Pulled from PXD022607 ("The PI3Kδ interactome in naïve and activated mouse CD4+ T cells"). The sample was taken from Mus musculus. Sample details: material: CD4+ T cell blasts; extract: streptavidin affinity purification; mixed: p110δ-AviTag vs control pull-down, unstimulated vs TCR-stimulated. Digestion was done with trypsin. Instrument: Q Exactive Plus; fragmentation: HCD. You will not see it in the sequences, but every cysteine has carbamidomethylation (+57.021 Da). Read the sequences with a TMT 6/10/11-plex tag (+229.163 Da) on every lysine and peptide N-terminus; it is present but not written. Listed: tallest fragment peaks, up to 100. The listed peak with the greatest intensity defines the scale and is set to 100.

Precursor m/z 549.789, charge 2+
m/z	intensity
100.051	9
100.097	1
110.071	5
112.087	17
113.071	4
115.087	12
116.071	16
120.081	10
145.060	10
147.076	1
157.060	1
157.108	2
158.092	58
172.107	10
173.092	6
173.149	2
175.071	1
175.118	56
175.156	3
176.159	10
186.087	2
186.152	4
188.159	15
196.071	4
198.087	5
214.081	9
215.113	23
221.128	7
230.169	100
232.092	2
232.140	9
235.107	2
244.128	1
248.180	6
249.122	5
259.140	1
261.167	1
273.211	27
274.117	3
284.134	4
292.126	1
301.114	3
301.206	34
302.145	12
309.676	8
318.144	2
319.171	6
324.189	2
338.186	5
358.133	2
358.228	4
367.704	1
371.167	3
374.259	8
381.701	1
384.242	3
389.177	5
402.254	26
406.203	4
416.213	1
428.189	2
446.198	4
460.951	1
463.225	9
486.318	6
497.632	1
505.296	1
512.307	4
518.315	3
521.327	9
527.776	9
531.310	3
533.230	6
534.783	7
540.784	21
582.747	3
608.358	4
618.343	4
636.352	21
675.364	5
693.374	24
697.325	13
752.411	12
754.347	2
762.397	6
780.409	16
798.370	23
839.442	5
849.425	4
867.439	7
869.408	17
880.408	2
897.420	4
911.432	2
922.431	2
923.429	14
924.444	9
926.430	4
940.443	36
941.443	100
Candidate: ATFSGSSGR (prob. 0.99)
Calculated monoisotopic mass: 1097.5668 Da
Matched intensity: 62%
Source protein: Insulin receptor substrate 2 (Irs2, P81122)
Position in protein: 599-607
Organism: Mus musculus
Labelled peaks: 112.087 = R-NH3 immonium | 120.081 = F immonium | 145.060 = int(SG) | 147.076 = int(SS-CO) | 157.060 = int(SS-H2O) | 157.108 = y1-H2O | 158.092 = y1-NH3 | 175.071 = int(SS) | 175.118 = y1 | 214.081 = int(SGS-H2O) | 215.113 = y2-NH3 | 221.128 = int(TF-CO) | 230.169 = cleaved tag | 232.092 = int(SGS) | 232.140 = y2 | 235.107 = int(FS) | 249.122 = int(TF) | 273.211 = a1 | 274.117 = int(FSG-H2O) | 292.126 = int(FSG) | 301.206 = b1 | 302.145 = y3-NH3 | 319.171 = y3 | 374.259 = a2 | 384.242 = b2-H2O | 389.177 = y4-NH3 | 402.254 = b2 | 406.203 = y4 | 446.198 = y5-NH3 | 463.225 = y5 | 521.327 = a3 | 531.310 = b3-H2O | 533.230 = y6-NH3 | 540.784 = parent-H2O²⁺ | 608.358 = a4 | 618.343 = b4-H2O | 636.352 = b4 | 675.364 = b5-H2O | 693.374 = b5 | 697.325 = y7 | 752.411 = a6 | 762.397 = b6-H2O | 780.409 = b6 | 798.370 = y8 | 839.442 = a7 | 849.425 = b7-H2O | 867.439 = b7